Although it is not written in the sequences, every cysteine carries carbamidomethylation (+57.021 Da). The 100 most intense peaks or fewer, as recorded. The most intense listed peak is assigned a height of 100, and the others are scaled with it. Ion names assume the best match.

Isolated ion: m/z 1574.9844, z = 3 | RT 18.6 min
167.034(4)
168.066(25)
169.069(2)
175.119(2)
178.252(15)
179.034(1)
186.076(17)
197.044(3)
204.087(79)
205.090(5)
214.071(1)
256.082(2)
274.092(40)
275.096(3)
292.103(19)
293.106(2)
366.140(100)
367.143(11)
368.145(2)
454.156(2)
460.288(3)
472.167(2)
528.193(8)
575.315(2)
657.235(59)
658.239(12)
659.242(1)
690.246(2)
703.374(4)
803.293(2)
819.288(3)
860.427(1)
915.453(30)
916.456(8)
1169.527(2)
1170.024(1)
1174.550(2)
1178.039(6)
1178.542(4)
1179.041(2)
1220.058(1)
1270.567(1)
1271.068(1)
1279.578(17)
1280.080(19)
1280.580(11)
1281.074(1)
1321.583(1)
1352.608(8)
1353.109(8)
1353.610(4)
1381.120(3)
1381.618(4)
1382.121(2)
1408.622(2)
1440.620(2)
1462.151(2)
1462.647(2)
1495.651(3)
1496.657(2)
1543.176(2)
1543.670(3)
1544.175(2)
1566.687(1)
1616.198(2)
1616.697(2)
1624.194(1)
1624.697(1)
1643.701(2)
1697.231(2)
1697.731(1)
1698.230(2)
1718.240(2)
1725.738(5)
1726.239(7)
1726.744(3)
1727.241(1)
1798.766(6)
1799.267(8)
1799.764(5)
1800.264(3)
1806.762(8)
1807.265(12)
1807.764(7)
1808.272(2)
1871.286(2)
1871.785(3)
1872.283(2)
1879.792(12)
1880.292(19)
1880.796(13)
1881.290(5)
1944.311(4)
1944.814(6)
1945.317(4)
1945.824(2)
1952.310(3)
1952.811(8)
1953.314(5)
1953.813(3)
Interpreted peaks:
- 175.119: y1 +R
- 460.288: y4 +TAI
- 575.315: y5 +D
- 703.374: y6 +Q
- 915.453: y8 +PD
- 1174.550: y10 +CV
- 1321.583: y11 +M[Oxidation]
- 1408.622: y12 +S
- 1495.651: y13 +S
- 1566.687: y14 +A
- 860.427: b8
- 1440.620: b13
- 168.066: HexNAc-2H2O oxonium
- 186.076: HexNAc-H2O oxonium
- 204.087: HexNAc oxonium
- 274.092: NeuAc-H2O oxonium
- 292.103: NeuAc oxonium
- 366.140: HexHexNAc oxonium
- 528.193: Hex2HexNAc oxonium
- 657.235: HexHexNAcNeuAc oxonium
- 1178.039: Y0^2
- 1279.578: Y1^2
- 1352.608: Y1+Fuc^2
- 1381.120: Y2^2
- 1462.151: Y3^2
- 1543.176: Y4^2
- 1624.194: Y5^2
- 169.069: HexNAc-2H2O oxonium+i
- 205.090: HexNAc oxonium+i
- 275.096: NeuAc-H2O oxonium+i
- 293.106: NeuAc oxonium+i
- 367.143: HexHexNAc oxonium+i
- 368.145: HexHexNAc oxonium+2i
- 658.239: HexHexNAcNeuAc oxonium+i
- 659.242: HexHexNAcNeuAc oxonium+2i
- 916.456: y8+i
- 1178.542: Y0^2+i
- 1179.041: Y0^2+2i
- 1280.080: Y1^2+i
- 1280.580: Y1^2+2i
- 1281.074: Y1^2+3i
- 1353.109: Y1+Fuc^2+i
- 1353.610: Y1+Fuc^2+2i
- 1381.618: Y2^2+i
- 1382.121: Y2^2+2i
- 1462.647: Y3^2+i
- 1496.657: y13+i
- 1543.670: Y4^2+i
- 1544.175: Y4^2+2i
- 1624.697: Y5^2+i
Putative peptide: GLTFQQNASSM[Oxidation]CVPDQDTAIR carrying about 2368 Da of N-glycan of unsettled composition (prob. 0.90)
Measured neutral mass: 4721.931 Da

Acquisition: The specimen is from Homo sapiens. enzyme=trypsin. Setup: Orbitrap Fusion Lumos, HCD.